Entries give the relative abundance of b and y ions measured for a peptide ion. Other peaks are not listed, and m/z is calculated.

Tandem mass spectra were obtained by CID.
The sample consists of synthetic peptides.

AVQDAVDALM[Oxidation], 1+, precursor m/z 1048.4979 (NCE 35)
414.198 5 b4
465.201 4 y4
485.235 10 b5
564.270 7 y5
584.304 23 b6
635.307 4 y6
699.331 18 b7
750.334 5 y7
770.368 66 b8
878.392 11 y8
883.452 100 b9

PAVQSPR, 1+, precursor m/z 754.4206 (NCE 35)
268.166 36 b3
272.172 36 y2
359.204 20 y3
396.224 52 b4
483.256 100 b5
487.262 15 y4
580.309 16 b6
586.331 19 y5
657.368 21 y6

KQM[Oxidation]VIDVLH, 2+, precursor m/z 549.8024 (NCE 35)
156.077 14 y1
257.161 3 b2
269.161 19 y2
368.229 35 y3
404.196 2 b3
415.726 2 b7^2
472.268 2 b8^2
483.256 28 y4
485.755 38 y8^2
503.265 5 b4
596.340 18 y5
616.349 12 b5
695.409 13 y6
731.376 39 b6
830.444 20 b7
842.444 19 y7
943.528 100 b8
970.503 15 y8

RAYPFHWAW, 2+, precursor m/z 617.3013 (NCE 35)
205.097 18 y1
228.146 2 b2
276.134 6 y2
300.140 3 y4^2
318.169 3 b5^2
373.674 4 y5^2
386.698 27 b6^2
391.209 21 b3
422.200 2 y6^2
462.214 7 y3
479.738 50 b7^2
488.262 28 b4
503.732 5 y7^2
515.256 100 b8^2
539.251 6 y8^2
599.273 68 y4
635.330 15 b5
746.341 4 y5
772.389 30 b6
843.394 7 y6
958.468 7 b7
1006.457 6 y7
1029.505 15 b8

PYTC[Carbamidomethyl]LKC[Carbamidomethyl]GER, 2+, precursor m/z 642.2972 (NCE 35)
261.123 12 b2
304.162 2 y2
361.183 12 y3
362.171 14 b3
462.209 7 b7^2
512.239 100 y8^2
521.214 43 y4
522.202 21 b4
593.771 55 y9^2
635.286 14 b5
649.309 33 y5
762.393 24 y6
763.381 22 b6
922.423 34 y7
923.411 21 b7
1023.471 59 y8
1109.475 17 b9
1186.534 3 y9

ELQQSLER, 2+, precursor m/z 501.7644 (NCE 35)
175.119 54 y1
243.134 51 b2
304.162 71 y2
316.672 7 y5^2
371.193 32 b3
380.701 73 y6^2
417.246 46 y3
437.243 22 y7^2
586.283 15 b5
632.336 100 y5
699.367 7 b6
760.395 44 y6
828.410 22 b7
873.479 7 y7

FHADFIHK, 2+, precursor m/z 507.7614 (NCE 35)
284.172 5 y2
285.135 78 b2
356.172 14 b3
397.256 2 y3
434.709 45 b7^2
471.199 9 b4
544.324 12 y4
618.267 3 b5
659.351 15 y5
730.388 100 y6
731.351 43 b6
868.410 14 b7

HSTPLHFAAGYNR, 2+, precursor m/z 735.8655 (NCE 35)
225.098 9 b2
289.162 3 y2
326.146 6 b3
410.709 1 b7^2
423.199 3 b4
446.227 3 b8^2
452.225 3 y3
468.228 17 y8^2
509.247 9 y4
510.257 3 b10^2
524.770 3 y9^2
536.283 7 b5
573.296 20 y10^2
580.284 9 y5
591.788 4 b11^2
623.820 37 y11^2
648.810 11 b12^2
651.321 21 y6
667.336 20 y12^2
673.342 13 b6
798.389 37 y7
820.410 7 b7
891.447 7 b8
935.448 29 y8
962.484 4 b9
1048.532 3 y9
1145.585 100 y10
1182.569 3 b11
1246.633 27 y11
1296.612 6 b12
1333.665 7 y12

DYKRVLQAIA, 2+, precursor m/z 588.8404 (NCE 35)
203.139 1 y2
274.176 5 y3
279.098 3 b2
385.748 2 y7^2
388.227 3 b6^2
402.235 2 y4
407.193 2 b3
449.795 6 y8^2
452.256 12 b7^2
487.775 32 b8^2
515.319 4 y5
531.327 56 y9^2
544.317 100 b9^2
563.294 5 b4
662.362 5 b5
770.488 5 y7
775.446 16 b6
898.583 2 y8
903.505 14 b7
974.542 8 b8